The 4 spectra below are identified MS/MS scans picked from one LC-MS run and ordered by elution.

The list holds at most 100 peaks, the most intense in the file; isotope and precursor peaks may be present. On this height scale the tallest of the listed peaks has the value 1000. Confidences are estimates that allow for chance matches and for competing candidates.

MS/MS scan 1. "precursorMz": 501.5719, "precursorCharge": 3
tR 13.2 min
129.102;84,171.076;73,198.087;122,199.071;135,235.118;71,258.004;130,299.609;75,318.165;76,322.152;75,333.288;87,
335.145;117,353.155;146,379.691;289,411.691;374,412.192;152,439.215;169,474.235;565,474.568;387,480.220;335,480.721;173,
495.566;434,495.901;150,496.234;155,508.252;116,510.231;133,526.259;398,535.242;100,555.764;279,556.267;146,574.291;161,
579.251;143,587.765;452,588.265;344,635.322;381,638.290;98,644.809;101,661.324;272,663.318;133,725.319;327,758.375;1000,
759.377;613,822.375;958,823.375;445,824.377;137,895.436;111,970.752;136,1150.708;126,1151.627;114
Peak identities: 758.38 = y7-CH4SO+ | 822.38 = y7+ | 759.38 = y7-CH4SO+ isotope | 587.77 = y10++ | 823.38 = y7+ isotope | 495.57 = p-H2O+++ | 526.26 = b5-H2O+ | 411.69 = y7++ | 588.27 = y10++ isotope | 480.22 = y8++ | 725.32 = y6+ | 379.69 = y7-CH4SO++ | 555.76 = y10-CH4SO++ | 661.32 = y6-CH4SO+ | 480.72 = y8++ isotope | 574.29 = y5-CH4SO+ | 496.23 = p-H2O+++ 2nd isotope | 412.19 = y7++ isotope | 495.90 = p-H2O+++ isotope | 556.27 = y10-CH4SO++ isotope | 353.16 = int SQH | 579.25 = y10-NH3++ | 824.38 = y7+ 2nd isotope | 199.07 = b2-NH3+ | 663.32 = b6-H2O+ | 510.23 = y4+ | 198.09 = b2-H2O+ | 335.15 = int SQH-H2O | 895.44 = y8-CH4SO+ | 535.24 = y9-H2O++ | 638.29 = y5+ | 322.15 = y2+ | 235.12 = int HP
Possible sequences:
* QSLSQHPSQSTM[Oxidation]R 0.99

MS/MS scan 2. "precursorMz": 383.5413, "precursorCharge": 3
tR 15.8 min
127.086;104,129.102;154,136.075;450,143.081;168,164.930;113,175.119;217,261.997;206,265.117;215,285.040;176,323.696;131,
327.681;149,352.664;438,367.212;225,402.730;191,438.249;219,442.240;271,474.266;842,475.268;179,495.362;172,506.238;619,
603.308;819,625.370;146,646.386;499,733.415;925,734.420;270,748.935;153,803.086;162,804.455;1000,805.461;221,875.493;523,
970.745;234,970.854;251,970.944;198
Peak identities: 804.46 = y7+ | 733.42 = y6+ | 875.49 = y8+ | 646.39 = y5+ | 734.42 = y6+ isotope | 367.21 = y6++ | 805.46 = y7+ isotope | 438.25 = y8++ | 175.12 = y1+ | 402.73 = y7++ | 143.08 = b2+ | 323.70 = y5++
Possible sequences:
* AAMAASTLKER 0.99

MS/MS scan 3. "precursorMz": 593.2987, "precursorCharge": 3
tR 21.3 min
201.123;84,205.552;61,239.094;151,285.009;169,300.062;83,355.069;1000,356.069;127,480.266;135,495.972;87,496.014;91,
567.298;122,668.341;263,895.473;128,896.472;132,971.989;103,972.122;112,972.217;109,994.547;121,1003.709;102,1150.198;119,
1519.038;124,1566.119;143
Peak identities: 668.34 = y6+ | 480.27 = y4+ | 896.47 = y8+ isotope | 895.47 = y8+ | 567.30 = y5+ | 994.55 = y9+ | 201.12 = a2+
Possible sequences:
* DLNTEPNVNLTSPHAR 0.90

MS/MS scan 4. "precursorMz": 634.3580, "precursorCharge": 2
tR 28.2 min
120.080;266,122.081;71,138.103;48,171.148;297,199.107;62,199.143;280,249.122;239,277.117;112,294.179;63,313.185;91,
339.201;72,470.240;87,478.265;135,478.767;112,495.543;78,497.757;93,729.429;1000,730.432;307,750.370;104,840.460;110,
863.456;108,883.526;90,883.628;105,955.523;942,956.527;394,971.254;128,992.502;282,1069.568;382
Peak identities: 729.43 = y6+ | 955.52 = y8+ | 956.53 = y8+ isotope | 1069.57 = y9+ | 730.43 = y6+ isotope | 171.15 = a2+ | 199.14 = b2+ | 478.27 = y8++ | 478.77 = y8++ isotope | 840.46 = y7-H2O+ | 313.19 = b3+ | 470.24 = int PLQM | 339.20 = int PLQ
Possible sequences:
* VVNPEPLQMLK 0.90

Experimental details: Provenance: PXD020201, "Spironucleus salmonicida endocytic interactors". Species sampled: Spironucleus salmonicida. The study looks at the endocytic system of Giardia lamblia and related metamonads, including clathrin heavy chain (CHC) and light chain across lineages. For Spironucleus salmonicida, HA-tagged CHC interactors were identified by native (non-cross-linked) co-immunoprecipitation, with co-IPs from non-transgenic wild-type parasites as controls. Experimental condition: extract: native anti-HA co-immunoprecipitation eluate. Enzyme: trypsin. MS instrument: Orbitrap Fusion Lumos.